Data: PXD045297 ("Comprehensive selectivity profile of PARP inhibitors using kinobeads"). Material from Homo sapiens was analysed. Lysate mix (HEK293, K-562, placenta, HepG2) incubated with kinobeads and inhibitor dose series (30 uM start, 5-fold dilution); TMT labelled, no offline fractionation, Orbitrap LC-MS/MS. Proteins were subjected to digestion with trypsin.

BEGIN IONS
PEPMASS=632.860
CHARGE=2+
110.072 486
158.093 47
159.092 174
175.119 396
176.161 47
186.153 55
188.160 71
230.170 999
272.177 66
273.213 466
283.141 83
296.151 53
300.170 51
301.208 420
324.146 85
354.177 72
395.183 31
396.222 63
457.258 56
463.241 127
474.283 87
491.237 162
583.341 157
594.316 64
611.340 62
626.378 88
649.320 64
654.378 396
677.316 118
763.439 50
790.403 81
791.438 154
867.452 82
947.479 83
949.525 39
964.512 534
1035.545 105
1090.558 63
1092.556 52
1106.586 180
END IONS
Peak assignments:
mz,ion
110.072,imm. H
158.093,y1-17
159.092,imm. W
175.119,y1
230.170,intact tag
272.177,internal WL-28
273.213,a1
283.141,internal PGQ
296.151,internal HW-28
300.170,internal WL
301.208,b1
324.146,internal HW
354.177,internal PGQA
395.183,internal AHW
396.222,b6(2+)
457.258,y3-17
474.283,y3
491.237,internal PGQAH
583.341,b4
594.316,y4-17
611.340,y4
626.378,a5
654.378,b5
677.316,internal PGQAHW
763.439,a6
791.438,b6
867.452,y7
947.479,y8-17
964.512,y8
Proposed sequence: (+229.16)-APGQAHWLR
Estimated confidence: 99%
Formula: C55[13C]4H90N17[15N]O13; Calculated mass: 1263.7039 Da; Share of listed intensity explained: 86%; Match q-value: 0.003; Protein match: Ephrin type-B receptor 4 (EPHB4, P54760); Position in protein: 66-74; Species: Homo sapiens; Precursor neutral mass: 1263.705 Da; Residues the ladder does not order: G3-Q4, W7-L8